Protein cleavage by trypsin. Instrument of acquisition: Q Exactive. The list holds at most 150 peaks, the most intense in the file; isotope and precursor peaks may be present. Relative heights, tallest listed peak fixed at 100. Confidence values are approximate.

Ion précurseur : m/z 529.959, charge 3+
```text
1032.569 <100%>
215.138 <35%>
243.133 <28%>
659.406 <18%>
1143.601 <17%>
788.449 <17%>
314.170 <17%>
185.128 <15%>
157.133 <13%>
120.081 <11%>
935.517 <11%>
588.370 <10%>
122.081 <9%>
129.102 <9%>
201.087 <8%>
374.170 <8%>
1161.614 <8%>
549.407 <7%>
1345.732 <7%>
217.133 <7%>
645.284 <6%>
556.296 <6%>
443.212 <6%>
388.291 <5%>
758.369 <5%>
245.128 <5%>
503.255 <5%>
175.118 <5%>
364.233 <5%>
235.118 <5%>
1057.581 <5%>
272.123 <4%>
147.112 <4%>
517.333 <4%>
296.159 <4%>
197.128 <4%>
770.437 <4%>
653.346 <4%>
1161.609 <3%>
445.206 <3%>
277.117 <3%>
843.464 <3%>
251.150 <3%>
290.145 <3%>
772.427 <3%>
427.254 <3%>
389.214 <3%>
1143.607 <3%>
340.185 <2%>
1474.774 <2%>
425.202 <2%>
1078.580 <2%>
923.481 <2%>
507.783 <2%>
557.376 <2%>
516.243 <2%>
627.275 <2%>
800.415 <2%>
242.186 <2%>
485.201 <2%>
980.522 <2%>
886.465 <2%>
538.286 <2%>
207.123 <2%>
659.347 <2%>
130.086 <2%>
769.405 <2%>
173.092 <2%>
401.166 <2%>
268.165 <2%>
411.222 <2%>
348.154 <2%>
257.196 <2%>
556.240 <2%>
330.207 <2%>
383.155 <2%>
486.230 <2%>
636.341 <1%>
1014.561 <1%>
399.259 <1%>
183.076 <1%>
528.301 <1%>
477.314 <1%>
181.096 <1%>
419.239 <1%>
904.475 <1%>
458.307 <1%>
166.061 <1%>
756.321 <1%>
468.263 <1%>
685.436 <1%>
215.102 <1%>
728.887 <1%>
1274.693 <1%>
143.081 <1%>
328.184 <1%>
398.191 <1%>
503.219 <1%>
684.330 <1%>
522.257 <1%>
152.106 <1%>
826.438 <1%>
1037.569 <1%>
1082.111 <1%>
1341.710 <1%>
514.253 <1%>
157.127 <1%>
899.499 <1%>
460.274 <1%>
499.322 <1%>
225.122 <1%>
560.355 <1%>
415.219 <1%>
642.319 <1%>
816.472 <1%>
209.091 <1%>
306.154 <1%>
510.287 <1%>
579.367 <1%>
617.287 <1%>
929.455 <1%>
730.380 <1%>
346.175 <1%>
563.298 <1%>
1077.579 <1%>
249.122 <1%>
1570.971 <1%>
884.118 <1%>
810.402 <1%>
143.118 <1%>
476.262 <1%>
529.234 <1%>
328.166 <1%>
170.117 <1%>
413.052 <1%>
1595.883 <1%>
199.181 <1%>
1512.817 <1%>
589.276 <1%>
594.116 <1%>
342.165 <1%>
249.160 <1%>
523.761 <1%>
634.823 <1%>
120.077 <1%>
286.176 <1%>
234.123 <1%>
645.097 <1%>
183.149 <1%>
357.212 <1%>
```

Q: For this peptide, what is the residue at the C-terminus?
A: It is lysine (K).

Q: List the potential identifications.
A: LEALEPFEAAEIKK
Probability: 0.99

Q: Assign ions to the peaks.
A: 147.112 -> y1, 388.291 -> y3, 517.333 -> y4, 588.370 -> y5, 659.406 -> y6, 330.207 -> y6 2+, 788.449 -> y7, 935.517 -> y8, 468.263 -> y8 2+, 1032.569 -> y9, 1161.614 -> y10, 1274.693 -> y11, 1345.732 -> y12, 1474.774 -> y13, 243.133 -> b2, 314.170 -> b3, 427.254 -> b4, 556.296 -> b5, 653.346 -> b6, 800.415 -> b7, 929.455 -> b8, 129.102 -> y1-H2O, 130.086 -> y1-NH3, 257.196 -> y2-H2O, 499.322 -> y4-H2O, 770.437 -> y7-H2O, 1014.561 -> y9-H2O, 507.783 -> y9-H2O 2+, 1143.607 -> y10-H2O, 728.887 -> y13-H2O 2+, 225.122 -> b2-H2O, 296.159 -> b3-H2O, 538.286 -> b5-H2O, 215.138 -> a2, 286.176 -> a3, 399.259 -> a4, 528.301 -> a5, 143.081 -> internal-AA, 157.133 -> internal-AL-CO, 173.092 -> internal-EA-CO, 183.076 -> internal-EA-H2O, 185.128 -> internal-AL, 201.087 -> internal-EA, 217.133 -> internal-PF-CO, 242.186 -> internal-IK, 245.128 -> internal-PF, 249.122 -> internal-FE-CO, 272.123 -> internal-EAA, 277.117 -> internal-FE, 340.185 -> internal-LEP, 348.154 -> internal-FEA, 374.170 -> internal-EPF, 401.166 -> internal-EAAE, 411.222 -> internal-ALEP, 443.212 -> internal-EALE, 445.206 -> internal-PFEA, 516.243 -> internal-PFEAA, 645.284 -> internal-PFEAAE, 120.081 -> F immonium
Likely interfering peptide: ILHLTSEEIPHAIGVNVDR, charge 4, m/z 529.04; its peaks: 175.118 -> y1, 290.145 -> y2, 364.233 -> b3, 389.214 -> y3, 477.314 -> b4, 503.255 -> y4, 659.347 -> y6, 772.427 -> y7, 843.464 -> y8, 923.481 -> b8, 980.522 -> y9, 1077.579 -> y10, 1341.710 -> b12